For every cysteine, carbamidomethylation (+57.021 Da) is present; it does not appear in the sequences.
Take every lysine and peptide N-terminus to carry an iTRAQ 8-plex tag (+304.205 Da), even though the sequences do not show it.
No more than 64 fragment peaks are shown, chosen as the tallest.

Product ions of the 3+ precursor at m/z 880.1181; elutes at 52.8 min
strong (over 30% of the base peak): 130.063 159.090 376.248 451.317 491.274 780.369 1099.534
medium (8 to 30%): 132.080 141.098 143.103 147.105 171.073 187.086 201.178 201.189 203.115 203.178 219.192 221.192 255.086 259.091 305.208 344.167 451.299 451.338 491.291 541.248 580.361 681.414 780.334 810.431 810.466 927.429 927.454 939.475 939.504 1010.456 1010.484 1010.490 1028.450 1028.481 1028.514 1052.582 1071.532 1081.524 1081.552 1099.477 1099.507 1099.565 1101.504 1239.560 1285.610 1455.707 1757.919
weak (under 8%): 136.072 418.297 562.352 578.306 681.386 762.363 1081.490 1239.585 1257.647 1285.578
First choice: AN(+0.98)SSDFTAWTSLIEETEK
Assignment confidence: 0.99
Also possible: n/a
Mods: deamidation on N2 | Formula: C102[13C]14H180N26[15N]2O41 | Precursor error: +2.0 ppm | Bond coverage: 14 of 17 | Measured neutral mass: 2637.332 Da
What each peak is: 159.090 = imm(W), 1099.534 = b8, 780.369 = b5, 376.248 = b1, 451.317 = y1, 491.274 = b2, 939.504 = y5, 681.414 = y3, 1081.524 = b8-H2O, 580.361 = y2, 1052.582 = y6, 259.091 = int EE, 1285.610 = b9, 1010.484 = b7-H2O, 927.429 = b6, 810.466 = y4, 1071.532 = a8, 1028.481 = b7, 762.363 = b5-H2O, 578.306 = b3, 562.352 = y2-H2O

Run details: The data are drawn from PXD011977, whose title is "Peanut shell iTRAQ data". Taxonomy: Arachis hypogaea. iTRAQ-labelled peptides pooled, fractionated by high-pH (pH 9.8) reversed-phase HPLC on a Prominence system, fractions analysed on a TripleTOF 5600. Sample details: run type: fraction series; material: shell; extract: high-pH reversed-phase peptide fraction; itraq channels: mixed treatment conditions. Enzyme used for proteolysis: trypsin. The instrument in this experiment was TripleTOF 5600.